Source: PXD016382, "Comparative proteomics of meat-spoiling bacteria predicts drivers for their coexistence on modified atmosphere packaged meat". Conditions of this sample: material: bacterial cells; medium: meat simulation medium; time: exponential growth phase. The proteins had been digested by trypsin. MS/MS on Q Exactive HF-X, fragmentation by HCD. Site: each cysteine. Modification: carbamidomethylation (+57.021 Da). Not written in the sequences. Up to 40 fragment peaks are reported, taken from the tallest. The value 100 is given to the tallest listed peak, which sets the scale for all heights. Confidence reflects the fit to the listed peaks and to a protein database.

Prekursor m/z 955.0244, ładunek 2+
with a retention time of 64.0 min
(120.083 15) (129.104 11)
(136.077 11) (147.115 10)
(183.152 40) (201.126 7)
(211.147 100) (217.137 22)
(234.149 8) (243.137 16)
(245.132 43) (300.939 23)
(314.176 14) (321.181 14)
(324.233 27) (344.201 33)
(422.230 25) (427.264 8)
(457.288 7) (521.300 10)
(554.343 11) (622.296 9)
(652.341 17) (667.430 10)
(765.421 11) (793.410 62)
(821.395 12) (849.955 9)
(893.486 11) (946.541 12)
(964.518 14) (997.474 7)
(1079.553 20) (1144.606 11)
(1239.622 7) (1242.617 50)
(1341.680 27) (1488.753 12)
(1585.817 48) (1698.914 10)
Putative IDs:
- IPLPFVYDAQIMVTSSK: 99%
Modifications: none; Elemental formula: C89H141N19O25S; Theoretical neutral mass: 1908.0067 Da; Error: +14.4 ppm; Share of listed intensity explained: 88%; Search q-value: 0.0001; From protein: Peptidase U32 family protein (RAK27_03600, A0AAW9JR09); Organism: Carnobacterium maltaromaticum; Measured neutral mass: 1908.034 Da; Order not fixed by the main ion series: I1-P2
Annotated peaks:
(120.083 15) [imm(F)] (129.104 11) [y1-H2O]
(136.077 11) [imm(Y)] (147.115 10) [y1]
(183.152 40) [a2] (201.126 7) [int(VT)]
(211.147 100) [b2] (217.137 22) [int(PF-CO)]
(234.149 8) [y2] (243.137 16) [?]
(245.132 43) [int(PF)] (300.939 23) [?]
(314.176 14) [?] (321.181 14) [y3]
(324.233 27) [b3] (344.201 33) [int(PFV)]
(422.230 25) [y4] (427.264 8) [?]
(457.288 7) [int(LPFV)] (521.300 10) [y5]
(554.343 11) [int(PLPFV)] (622.296 9) [int(PFVYD)]
(652.341 17) [y6] (667.430 10) [b6]
(765.421 11) [y7] (793.410 62) [y14²⁺]
(821.395 12) [?] (849.955 9) [y15²⁺]
(893.486 11) [y8] (946.541 12) [?]
(964.518 14) [y9] (997.474 7) [?]
(1079.553 20) [y10] (1144.606 11) [b10]
(1239.622 7) [?] (1242.617 50) [y11]
(1341.680 27) [y12] (1488.753 12) [y13]
(1585.817 48) [y14] (1698.914 10) [y15]